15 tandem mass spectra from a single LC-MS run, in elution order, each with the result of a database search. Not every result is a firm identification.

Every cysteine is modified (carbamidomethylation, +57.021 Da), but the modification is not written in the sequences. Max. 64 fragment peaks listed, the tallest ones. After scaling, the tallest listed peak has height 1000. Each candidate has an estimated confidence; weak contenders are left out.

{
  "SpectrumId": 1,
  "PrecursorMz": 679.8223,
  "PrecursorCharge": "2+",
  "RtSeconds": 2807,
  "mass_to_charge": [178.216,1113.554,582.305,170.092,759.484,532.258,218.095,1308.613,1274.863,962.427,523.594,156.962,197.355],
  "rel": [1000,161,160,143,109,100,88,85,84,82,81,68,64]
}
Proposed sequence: NMPNK(gg)QPESSL - toss-up
Interpreted peaks: a2 (218.095); y5 (532.258); y9 (1113.554)

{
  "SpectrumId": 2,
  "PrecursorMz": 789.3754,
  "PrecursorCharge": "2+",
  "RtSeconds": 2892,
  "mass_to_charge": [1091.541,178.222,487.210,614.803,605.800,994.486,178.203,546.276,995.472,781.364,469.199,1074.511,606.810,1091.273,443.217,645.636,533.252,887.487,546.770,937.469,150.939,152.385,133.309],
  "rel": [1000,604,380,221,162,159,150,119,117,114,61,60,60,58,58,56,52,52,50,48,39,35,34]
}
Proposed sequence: WYHPGCFVK(gg)NR - very likely
Molecular formula: C72H100N22O17S
Interpreted peaks: b3-H2O (469.199); b3 (487.210); y8(2+) (546.276); y9(2+) (614.803); y6 (937.469); y7 (994.486); y8-NH3 (1074.511); y8 (1091.541)

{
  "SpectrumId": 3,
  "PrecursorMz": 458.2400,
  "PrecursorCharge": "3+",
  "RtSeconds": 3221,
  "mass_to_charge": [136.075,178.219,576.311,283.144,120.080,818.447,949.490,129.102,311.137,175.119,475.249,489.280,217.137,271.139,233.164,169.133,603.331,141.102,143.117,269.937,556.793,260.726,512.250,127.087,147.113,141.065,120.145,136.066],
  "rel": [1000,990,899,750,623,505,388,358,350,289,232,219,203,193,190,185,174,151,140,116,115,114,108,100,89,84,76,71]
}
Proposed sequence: YFIMK(gg)SSNLR - near certain
Molecular formula: C61H97N17O17S
Interpreted peaks: immonium F (120.080); immonium Y (136.075); y1 (175.119); a2 (283.144); b2 (311.137); y7(2+) (475.249); y4 (489.280); y5 (576.311); y6 (818.447); y7 (949.490)

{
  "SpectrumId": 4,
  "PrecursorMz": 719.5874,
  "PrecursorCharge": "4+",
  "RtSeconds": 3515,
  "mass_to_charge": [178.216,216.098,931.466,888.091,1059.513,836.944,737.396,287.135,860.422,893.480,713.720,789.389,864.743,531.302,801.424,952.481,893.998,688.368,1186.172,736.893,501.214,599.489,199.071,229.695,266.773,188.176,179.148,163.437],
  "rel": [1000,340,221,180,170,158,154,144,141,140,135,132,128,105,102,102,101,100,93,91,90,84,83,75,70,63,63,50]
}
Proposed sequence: SQAPCANKDEADLSSK(gg)QAAEEVWAR - toss-up / SQAPCANK(gg)DEADLSSKQAAEEVWAR - long shot
These differ only in where the modification sits.
Interpreted peaks (first sequence): b2-NH3 (199.071); b2 (216.098); b3 (287.135); y4 (531.302); y6 (789.389); y7 (860.422); y8 (931.466); y9 (1059.513)

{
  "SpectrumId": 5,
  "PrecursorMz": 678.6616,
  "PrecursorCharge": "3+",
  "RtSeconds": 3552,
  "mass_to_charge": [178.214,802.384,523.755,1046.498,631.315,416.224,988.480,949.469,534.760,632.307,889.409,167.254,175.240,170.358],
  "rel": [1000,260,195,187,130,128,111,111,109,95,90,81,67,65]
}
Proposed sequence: VPEK(gg)ADFSPFGNSQGPSR - toss-up
Interpreted peaks: y4 (416.224); y10(2+) (523.755); b9-NH3(2+) (534.760); y6 (631.315); y8 (802.384); b8 (988.480); y10 (1046.498)

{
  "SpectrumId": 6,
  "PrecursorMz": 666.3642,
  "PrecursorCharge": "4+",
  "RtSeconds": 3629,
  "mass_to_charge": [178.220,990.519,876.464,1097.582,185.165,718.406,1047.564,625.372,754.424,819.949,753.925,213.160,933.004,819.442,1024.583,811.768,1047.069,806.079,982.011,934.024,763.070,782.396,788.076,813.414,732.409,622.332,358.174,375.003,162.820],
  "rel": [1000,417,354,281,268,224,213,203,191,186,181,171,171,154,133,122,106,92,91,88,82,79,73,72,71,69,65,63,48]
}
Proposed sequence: VLAGQTLDINMAGEPKPDRPK(gg)GLK - likely / VLAGQTLDINMAGEPKPDRPKGLK(gg) - long shot
These differ only in where the modification sits.
Interpreted peaks (first sequence): a2 (185.165); b2 (213.160); int. AGQT (358.174); y16(3+) (622.332); y10(2+) (625.372); y12(2+) (718.406); y13(2+) (753.925); y13(2+) 13C (754.424); y14(2+) (819.442); y14(2+) 13C (819.949); y15(2+) (876.464); y16(2+) (933.004); y17-NH3(2+) (982.011); y17(2+) (990.519); y8 (1024.583); y18(2+) (1047.069); y18(2+) 13C (1047.564); y19(2+) (1097.582)

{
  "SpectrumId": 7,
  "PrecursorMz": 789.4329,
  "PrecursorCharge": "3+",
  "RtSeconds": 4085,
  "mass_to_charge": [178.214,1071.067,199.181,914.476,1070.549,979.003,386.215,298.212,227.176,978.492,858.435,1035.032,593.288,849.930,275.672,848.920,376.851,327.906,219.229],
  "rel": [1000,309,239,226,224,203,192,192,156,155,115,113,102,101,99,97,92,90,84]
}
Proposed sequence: LLALQLQKEVDK(gg)EQMVPNR - toss-up / LLALQLQK(gg)EVDKEQMVPNR - toss-up
These differ only in where the modification sits.
Interpreted peaks (first sequence): a2 (199.181); b2 (227.176); b3 (298.212); y3 (386.215); y13-H2O(2+) (848.920); y14(2+) (914.476); y15(2+) (978.492); y16(2+) (1035.032); y17(2+) (1070.549)

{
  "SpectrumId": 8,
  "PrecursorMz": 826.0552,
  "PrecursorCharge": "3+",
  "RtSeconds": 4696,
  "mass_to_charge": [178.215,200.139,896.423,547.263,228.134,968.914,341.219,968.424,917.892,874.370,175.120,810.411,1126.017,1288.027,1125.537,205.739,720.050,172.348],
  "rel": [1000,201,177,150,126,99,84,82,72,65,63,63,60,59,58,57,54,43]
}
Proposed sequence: NLLTVTSSDEM(ox)MK(gg)SYVAWDR - toss-up / NLLTVTSSDEMM(ox)K(gg)SYVAWDR - toss-up
These differ only in where the modification sits.
Interpreted peaks (first sequence): y1 (175.120); a2 (200.139); b2 (228.134); b3 (341.219); y4 (547.263); y13(2+) (874.370); y7 (896.423); y14(2+) (917.892); y15(2+) (968.424)

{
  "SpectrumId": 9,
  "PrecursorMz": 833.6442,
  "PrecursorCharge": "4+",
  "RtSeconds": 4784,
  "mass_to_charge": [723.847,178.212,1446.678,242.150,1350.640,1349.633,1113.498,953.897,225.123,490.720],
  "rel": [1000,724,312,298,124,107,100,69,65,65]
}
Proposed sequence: LQMASPEEK(gg)CQQVLEPPYDEMFAAHLR - toss-up
Interpreted peaks: b2-NH3 (225.123); b2 (242.150); y12(2+) (723.847); b18-NH3(2+) (1113.498); y11 (1349.633); y11 13C (1350.640); y12 (1446.678)

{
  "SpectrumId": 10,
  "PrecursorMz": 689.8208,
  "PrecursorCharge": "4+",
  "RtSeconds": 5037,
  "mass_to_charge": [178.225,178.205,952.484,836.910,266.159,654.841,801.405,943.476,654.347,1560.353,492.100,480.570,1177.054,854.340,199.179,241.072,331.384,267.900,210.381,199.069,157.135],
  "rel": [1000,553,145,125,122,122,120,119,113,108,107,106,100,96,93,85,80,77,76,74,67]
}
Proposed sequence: HKPFVSHFMPVM(ox)FSLTWDM(ox)ACR - long shot / HKPFVSHFM(ox)PVMFSLTWDM(ox)ACR - long shot
These differ only in where the modification sits.
Interpreted peaks (first sequence): b2 (266.159); b11(2+) (654.347); b13(2+) (801.405); y6 (854.340); b16-NH3(2+) (943.476)

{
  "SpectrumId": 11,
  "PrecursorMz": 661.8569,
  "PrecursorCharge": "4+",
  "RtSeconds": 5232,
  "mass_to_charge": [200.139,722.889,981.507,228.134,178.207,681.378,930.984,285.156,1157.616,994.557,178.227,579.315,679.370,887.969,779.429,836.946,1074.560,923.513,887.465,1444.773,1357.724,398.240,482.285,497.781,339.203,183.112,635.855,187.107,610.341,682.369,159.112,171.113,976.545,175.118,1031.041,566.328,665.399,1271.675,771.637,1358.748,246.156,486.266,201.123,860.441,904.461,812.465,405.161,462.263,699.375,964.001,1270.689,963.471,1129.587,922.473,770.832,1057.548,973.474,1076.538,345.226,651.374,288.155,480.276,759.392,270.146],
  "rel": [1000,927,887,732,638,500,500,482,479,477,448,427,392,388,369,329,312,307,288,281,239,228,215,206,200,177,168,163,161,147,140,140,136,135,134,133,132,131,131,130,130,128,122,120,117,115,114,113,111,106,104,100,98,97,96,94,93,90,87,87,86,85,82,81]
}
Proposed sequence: NLGIVSVTSTDISSLYAK(gg)AQHVAR - near certain
Molecular formula: C114H190N34O38
Interpreted peaks: int. VS-CO (159.112); int. LG (171.113); y1 (175.118); int. VT-H2O (183.112); int. VS (187.107); a2 (200.139); int. VT (201.123); b2 (228.134); y2 (246.156); int. SVT-H2O (270.146); b3 (285.156); int. SVT (288.155); y3 (345.226); b4 (398.240); int. TSTD (405.161); y7(2+) (462.263); b5-NH3 (480.276); y4 (482.285); y8(2+) (497.781); b6-H2O (566.328); y9(2+) (579.315); y5 (610.341); y10(2+) (635.855); b7-H2O (665.399); y11(2+) (679.370); y6 (681.378); y12(2+) (722.889); y13(2+) (779.429); y14(2+) (836.946); y15(2+) (887.465); y15(2+) 13C (887.969); y16-NH3(2+) (922.473); y7 (923.513); y16(2+) (930.984); y17(2+) (981.507); y8 (994.557); y18(2+) (1031.041); y19(2+) (1074.560); y9 (1157.616); y10 (1270.689); y11 (1357.724); y12 (1444.773)

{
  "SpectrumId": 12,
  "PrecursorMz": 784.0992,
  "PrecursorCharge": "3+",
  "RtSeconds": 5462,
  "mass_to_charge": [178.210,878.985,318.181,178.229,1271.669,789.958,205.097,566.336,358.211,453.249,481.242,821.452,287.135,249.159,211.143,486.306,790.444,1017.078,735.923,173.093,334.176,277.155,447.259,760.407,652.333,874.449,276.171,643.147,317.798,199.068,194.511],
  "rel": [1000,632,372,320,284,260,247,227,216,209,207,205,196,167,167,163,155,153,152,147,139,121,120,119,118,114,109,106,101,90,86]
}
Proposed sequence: FGLYLPLFKPSVSTSK(gg)AIGGGP - likely / FGLYLPLFK(gg)PSVSTSKAIGGGP - long shot
These differ only in where the modification sits.
Interpreted peaks (first sequence): y2 (173.093); b2 (205.097); y4 (287.135); b3 (318.181); int. GLY (334.176); int. PLF (358.211); int. GLYL (447.259); a4 (453.249); b4 (481.242); int. PLFK (486.306); y16-H2O(2+) (821.452); y17(2+) (878.985); y13 (1271.669)

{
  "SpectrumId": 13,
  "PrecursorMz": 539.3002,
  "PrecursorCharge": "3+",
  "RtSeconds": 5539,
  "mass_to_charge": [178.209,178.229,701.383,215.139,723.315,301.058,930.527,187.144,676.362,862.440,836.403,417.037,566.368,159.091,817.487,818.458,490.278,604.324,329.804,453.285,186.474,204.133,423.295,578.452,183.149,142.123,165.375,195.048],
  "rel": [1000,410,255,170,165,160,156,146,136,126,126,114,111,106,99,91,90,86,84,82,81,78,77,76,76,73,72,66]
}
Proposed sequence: LTPLK(gg)LIDSWMGK - very likely
Molecular formula: C74H122N18O20S
Interpreted peaks: immonium W (159.091); a2 (187.144); y2 (204.133); b2 (215.139); int. PLK(gg) (453.285); int. PLK(gg)L (566.368); y11(2+) (701.383); y6 (723.315); y7 (836.403)

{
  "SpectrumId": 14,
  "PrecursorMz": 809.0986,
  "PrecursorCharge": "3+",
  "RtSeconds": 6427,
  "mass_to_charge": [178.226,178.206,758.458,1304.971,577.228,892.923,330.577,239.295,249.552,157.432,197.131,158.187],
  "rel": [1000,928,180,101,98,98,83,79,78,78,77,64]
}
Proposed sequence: MTENTLLFAFVEGTLAQAVK(gg)K - toss-up / MTENTLLFAFVEGTLAQAVKK(gg) - long shot
These differ only in where the modification sits.
Interpreted peaks (first sequence): b5 (577.228); y6 (758.458)

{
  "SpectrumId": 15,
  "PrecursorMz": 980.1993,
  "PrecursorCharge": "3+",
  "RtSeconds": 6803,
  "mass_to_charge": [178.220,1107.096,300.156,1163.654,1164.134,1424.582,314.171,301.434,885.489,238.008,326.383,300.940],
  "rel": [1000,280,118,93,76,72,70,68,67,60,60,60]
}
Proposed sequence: VAELAELPVDNLVIK(gg)EITQEMQTLK - toss-up / VAELAELPVDNLVIKEITQEMQTLK(gg) - long shot
These differ only in where the modification sits.
Interpreted peaks (first sequence): b3 (300.156); int. AEL (314.171); y14-H2O(2+) (885.489); y18(2+) (1107.096); y19(2+) (1163.654)

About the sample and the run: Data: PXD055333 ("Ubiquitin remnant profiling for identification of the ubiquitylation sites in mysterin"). The analysed material came from Homo sapiens. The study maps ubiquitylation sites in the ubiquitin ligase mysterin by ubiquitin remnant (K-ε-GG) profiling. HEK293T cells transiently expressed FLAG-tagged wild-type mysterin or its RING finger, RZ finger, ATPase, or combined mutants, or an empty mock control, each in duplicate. The sample: strain: HEK293T; material: cells; genotype: mysterin RING finger mutant (H4014N) overexpression; extract: K-ε-GG ubiquitin remnant peptide enrichment. The proteins underwent trypsin digestion. Fragmentation by HCD; spectra measured on Orbitrap Fusion Lumos.